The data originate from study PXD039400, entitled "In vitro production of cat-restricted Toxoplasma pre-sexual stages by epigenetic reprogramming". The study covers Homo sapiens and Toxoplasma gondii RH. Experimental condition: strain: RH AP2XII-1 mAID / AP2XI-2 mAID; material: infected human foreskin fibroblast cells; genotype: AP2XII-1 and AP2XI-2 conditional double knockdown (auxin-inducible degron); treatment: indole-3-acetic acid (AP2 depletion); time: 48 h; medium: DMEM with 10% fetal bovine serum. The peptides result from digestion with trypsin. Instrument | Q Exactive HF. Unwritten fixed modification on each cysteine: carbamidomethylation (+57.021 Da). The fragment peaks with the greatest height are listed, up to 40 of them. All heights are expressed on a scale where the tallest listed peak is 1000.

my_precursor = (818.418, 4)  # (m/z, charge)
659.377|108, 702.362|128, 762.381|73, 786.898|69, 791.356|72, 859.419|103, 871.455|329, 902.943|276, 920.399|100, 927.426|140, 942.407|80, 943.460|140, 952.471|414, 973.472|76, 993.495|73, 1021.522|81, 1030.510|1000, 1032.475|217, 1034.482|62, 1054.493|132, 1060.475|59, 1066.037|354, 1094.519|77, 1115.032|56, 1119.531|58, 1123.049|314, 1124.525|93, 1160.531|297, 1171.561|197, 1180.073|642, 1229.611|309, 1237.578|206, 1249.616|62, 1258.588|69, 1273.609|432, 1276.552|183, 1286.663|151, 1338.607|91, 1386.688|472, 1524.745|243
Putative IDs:
1) EVGEVSVLVNNAGVVSGHHLLECPDELIER (90%)
Mods: only the fixed ones
Organism: Homo sapiens
Order not shown by the fragments: E1-L8, G13-V14, G17-H18, E22-C23, P24-D25, E26-R30
Labelled peaks: y5 (659.377), y12++ (762.381), y14++ (859.419), y7 (871.455), y15++ (902.943), y16-H2O++ (943.460), y16++ (952.471), y17-NH3++ (993.495), y18-H2O++ (1021.522), y18++ (1030.510), y19++ (1066.037), y20++ (1123.049), y9 (1160.531), y21-NH3++ (1171.561), y21++ (1180.073), y22++ (1229.611), y10 (1273.609), y11 (1386.688)